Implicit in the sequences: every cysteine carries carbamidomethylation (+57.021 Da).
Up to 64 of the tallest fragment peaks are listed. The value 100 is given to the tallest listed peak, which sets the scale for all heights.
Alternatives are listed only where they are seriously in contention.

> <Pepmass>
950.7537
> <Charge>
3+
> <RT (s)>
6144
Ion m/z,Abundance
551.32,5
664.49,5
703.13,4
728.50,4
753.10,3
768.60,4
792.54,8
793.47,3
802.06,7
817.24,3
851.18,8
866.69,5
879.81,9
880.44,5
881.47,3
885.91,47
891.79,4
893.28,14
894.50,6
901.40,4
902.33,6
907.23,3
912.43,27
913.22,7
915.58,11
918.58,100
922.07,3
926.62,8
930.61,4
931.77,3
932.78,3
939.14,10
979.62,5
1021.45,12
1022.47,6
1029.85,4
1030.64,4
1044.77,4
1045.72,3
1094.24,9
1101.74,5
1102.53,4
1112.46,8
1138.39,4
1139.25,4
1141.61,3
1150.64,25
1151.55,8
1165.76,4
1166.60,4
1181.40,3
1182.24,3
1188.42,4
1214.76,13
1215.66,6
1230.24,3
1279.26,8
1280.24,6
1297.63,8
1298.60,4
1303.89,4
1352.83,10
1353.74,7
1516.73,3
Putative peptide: KRIEGGS(ph)S(ph)NVFSMFEQTQIQEFK
ID confidence: 0.50
Alternative assignments: KRIEGGS(ph)SNVFS(ph)MFEQTQIQEFK (0.25); KRIEGGSS(ph)NVFS(ph)MFEQTQIQEFK (0.20)
Ion assignments for the first candidate:
ion	m/z
precursor-H3PO4 3+	918.58
y9 or b19 2+	1150.64
y7	893.28
b20 2+	1214.76
y8	1021.45
b15 2+	915.58
b22 2+ or y22-H2O 2+	1352.83
b18 2+	1094.24
b14 2+	851.18
b21 2+	1279.26
y6	792.54
y10	1297.63
b14-H3PO4 2+	802.06
y8 13C	1022.47
b15-H3PO4 2+	866.69
b16 2+	979.62
b19-H3PO4 2+	1101.74
y4	551.32
y5	664.49
b22-H3PO4 2+	1303.89
b16-H3PO4 2+	930.61
y10 13C	1298.60
b20-H3PO4 2+	1165.76
b10	1188.42
b13-H3PO4 2+	728.50
y6 13C	793.47
b21-H3PO4 2+	1230.24

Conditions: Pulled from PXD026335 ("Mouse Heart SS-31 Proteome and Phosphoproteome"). Sample organism: Mus musculus. Experimental condition: material: heart; extract: phosphopeptide enrichment (Fe-IMAC); method: LTQ Orbitrap Velos, CID ion trap MS/MS. The enzyme used for digestion was trypsin. Frag. method: CID. Fragments were measured at unit resolution, so match them within 0.5 m/z.